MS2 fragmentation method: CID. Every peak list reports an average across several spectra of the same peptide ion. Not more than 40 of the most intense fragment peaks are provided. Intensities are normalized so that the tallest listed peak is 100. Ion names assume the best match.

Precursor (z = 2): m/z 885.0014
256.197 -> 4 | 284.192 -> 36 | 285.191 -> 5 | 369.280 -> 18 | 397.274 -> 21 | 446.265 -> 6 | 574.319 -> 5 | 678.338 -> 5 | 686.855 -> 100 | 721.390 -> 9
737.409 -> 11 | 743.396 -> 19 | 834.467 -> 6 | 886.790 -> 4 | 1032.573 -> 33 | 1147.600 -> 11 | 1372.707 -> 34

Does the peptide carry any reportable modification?
None.

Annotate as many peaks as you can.
256.197 a3
284.192 b3
285.191 b3 isotope
369.280 a4
397.274 b4
446.265 y4
574.319 y5
678.338 y12-17(2+)
686.855 y12(2+)
721.390 y6
737.409 b7
743.396 y13(2+)
834.467 b8
1032.573 y9
1147.600 y10
1372.707 y12

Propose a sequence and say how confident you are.
LGIIPQDPTLFQGTIR - 99%

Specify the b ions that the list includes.
b3, b4, b7 and b8.